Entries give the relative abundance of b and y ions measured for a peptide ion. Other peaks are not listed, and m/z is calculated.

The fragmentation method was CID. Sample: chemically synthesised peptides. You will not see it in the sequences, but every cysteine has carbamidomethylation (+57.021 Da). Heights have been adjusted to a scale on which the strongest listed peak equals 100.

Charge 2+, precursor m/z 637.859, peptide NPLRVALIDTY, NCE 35
'182.081': 1 y(1)
'283.129': 7 y(2)
'325.187': 1 b(3)
'326.200': 1 b(6)^2+
'382.742': 2 b(7)^2+
'398.156': 20 y(3)
'439.285': 7 b(8)^2+
'475.769': 2 y(8)^2+
'481.288': 5 b(4)
'496.798': 7 b(9)^2+
'511.240': 10 y(4)
'532.311': 4 y(9)^2+
'547.322': 49 b(10)^2+
'580.357': 8 b(5)
'624.324': 13 y(5)
'651.394': 23 b(6)
'695.361': 3 y(6)
'764.478': 31 b(7)
'794.429': 2 y(7)
'877.562': 100 b(8)
'950.531': 2 y(8)
'992.589': 14 b(9)
'1063.615': 1 y(9)
'1093.636': 4 b(10)

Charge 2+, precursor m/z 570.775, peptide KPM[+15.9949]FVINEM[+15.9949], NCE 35
'166.053': 12 y(1)
'226.155': 9 b(2)
'295.096': 26 y(2)
'310.167': 1 b(5)^2+
'366.709': 2 b(6)^2+
'373.190': 10 b(3)
'409.139': 58 y(3)
'488.252': 19 b(8)^2+
'520.259': 15 b(4)
'522.223': 33 y(4)
'619.327': 47 b(5)
'621.291': 8 y(5)
'732.411': 100 b(6)
'768.360': 7 y(6)
'846.454': 68 b(7)
'915.395': 7 y(7)
'975.497': 68 b(8)

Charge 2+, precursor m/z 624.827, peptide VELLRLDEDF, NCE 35
'229.118': 15 b(2)
'281.113': 10 y(2)
'342.202': 9 b(3)
'410.156': 3 y(3)
'420.253': 1 b(7)^2+
'454.230': 1 y(7)^2+
'455.286': 4 b(4)
'484.774': 3 b(8)^2+
'510.772': 6 y(8)^2+
'525.183': 7 y(4)
'542.288': 100 b(9)^2+
'575.293': 5 y(9)^2+
'611.388': 14 b(5)
'638.267': 5 y(5)
'724.472': 12 b(6)
'794.368': 14 y(6)
'839.499': 16 b(7)
'907.452': 13 y(7)
'968.541': 25 b(8)
'1020.536': 32 y(8)
'1083.568': 24 b(9)
'1149.579': 2 y(9)

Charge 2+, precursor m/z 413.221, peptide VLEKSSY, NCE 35
'182.081': 6 y(1)
'213.160': 32 b(2)
'342.202': 2 b(3)
'363.687': 3 y(6)^2+
'484.240': 6 y(4)
'613.283': 100 y(5)
'644.361': 5 b(6)
'726.367': 11 y(6)

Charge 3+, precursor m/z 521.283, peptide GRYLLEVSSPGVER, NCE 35
'175.119': 2 y(1)
'279.156': 33 y(5)^2+
'302.184': 4 b(5)^2+
'304.162': 2 y(2)
'322.672': 11 y(6)^2+
'366.188': 20 y(7)^2+
'403.230': 4 y(3)
'415.722': 9 y(8)^2+
'416.240': 47 b(7)^2+
'459.756': 31 b(8)^2+
'460.251': 33 y(4)
'480.243': 11 y(9)^2+
'490.277': 7 b(4)
'503.272': 31 b(9)^2+
'551.798': 2 b(10)^2+
'557.304': 100 y(5)
'580.309': 2 b(11)^2+
'603.361': 11 b(5)
'629.843': 2 b(12)^2+
'644.336': 31 y(6)
'694.364': 9 b(13)^2+
'731.368': 38 y(7)
'732.404': 51 b(6)
'830.437': 7 y(8)
'831.472': 16 b(7)
'918.504': 4 b(8)
'1005.536': 7 b(9)

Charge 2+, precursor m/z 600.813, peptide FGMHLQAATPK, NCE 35
'205.097': 3 b(2)
'244.166': 55 y(2)
'308.177': 2 y(6)^2+
'336.138': 3 b(3)
'345.213': 30 y(3)
'357.673': 3 b(6)^2+
'416.250': 6 y(4)
'428.710': 4 b(8)^2+
'433.248': 100 y(8)^2+
'473.197': 33 b(4)
'479.234': 6 b(9)^2+
'487.287': 26 y(5)
'498.768': 39 y(9)^2+
'527.279': 30 y(10)^2+
'527.761': 17 b(10)^2+
'586.281': 49 b(5)
'615.346': 54 y(6)
'714.339': 25 b(6)
'728.430': 87 y(7)
'785.376': 18 b(7)
'856.413': 49 b(8)
'865.489': 39 y(8)
'957.461': 95 b(9)
'996.530': 3 y(9)
'1053.551': 2 y(10)
'1054.514': 20 b(10)

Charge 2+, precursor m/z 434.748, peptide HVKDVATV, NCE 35
'219.134': 59 y(2)
'237.135': 48 b(2)
'290.171': 7 y(3)
'316.684': 3 y(6)^2+
'325.685': 14 b(6)^2+
'365.230': 3 b(3)
'376.208': 100 b(7)^2+
'389.239': 3 y(4)
'480.257': 10 b(4)
'579.325': 21 b(5)
'632.361': 62 y(6)
'650.362': 83 b(6)
'731.430': 24 y(7)
'751.410': 14 b(7)

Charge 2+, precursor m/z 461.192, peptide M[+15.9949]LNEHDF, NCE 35
'166.086': 7 y(1)
'261.127': 33 b(2)
'281.113': 13 y(2)
'321.139': 8 b(5)^2+
'375.170': 13 b(3)
'378.653': 34 b(6)^2+
'387.674': 13 y(6)^2+
'418.172': 13 y(3)
'504.212': 4 b(4)
'547.215': 17 y(4)
'641.271': 16 b(5)
'661.258': 100 y(5)
'756.298': 13 b(6)
'774.342': 12 y(6)

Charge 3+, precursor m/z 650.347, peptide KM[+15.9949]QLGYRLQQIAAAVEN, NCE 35
'262.103': 4 y(2)
'361.172': 4 y(3)
'432.209': 3 y(4)
'447.237': 2 b(7)^2+
'503.246': 3 y(5)
'503.779': 3 b(8)^2+
'517.280': 1 b(4)
'567.808': 5 b(9)^2+
'574.283': 5 y(6)
'606.838': 35 y(11)^2+
'631.837': 25 b(10)^2+
'688.379': 16 b(11)^2+
'716.881': 1 y(13)^2+
'723.898': 11 b(12)^2+
'759.417': 35 b(13)^2+
'773.423': 2 y(14)^2+
'794.935': 93 b(14)^2+
'815.426': 2 y(8)
'844.469': 100 b(15)^2+
'893.466': 2 b(7)
'908.991': 58 b(16)^2+
'910.970': 3 y(16)^2+
'943.484': 3 y(9)
'1006.550': 1 b(8)
'1056.568': 3 y(10)

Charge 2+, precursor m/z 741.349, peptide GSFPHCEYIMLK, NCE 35
'260.197': 4 y(2)
'391.237': 9 y(3)
'478.733': 3 y(7)^2+
'504.321': 4 y(4)
'526.241': 5 b(5)
'546.234': 3 b(9)^2+
'547.262': 30 y(8)^2+
'595.788': 100 y(9)^2+
'611.755': 10 b(10)^2+
'667.385': 8 y(5)
'668.297': 9 b(11)^2+
'669.323': 29 y(10)^2+
'686.271': 4 b(6)
'712.839': 6 y(11)^2+
'796.427': 7 y(6)
'815.314': 5 b(7)
'956.458': 27 y(7)
'978.377': 5 b(8)
'1091.462': 14 b(9)
'1093.517': 13 y(8)
'1190.570': 20 y(9)
'1222.502': 16 b(10)
'1335.586': 11 b(11)
'1337.638': 5 y(10)

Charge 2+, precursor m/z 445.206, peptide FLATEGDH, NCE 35
'261.160': 44 b(2)
'328.125': 4 y(3)
'332.197': 10 b(3)
'433.245': 5 b(4)
'457.168': 4 y(4)
'558.215': 20 y(5)
'562.287': 2 b(5)
'629.253': 100 y(6)
'742.337': 2 y(7)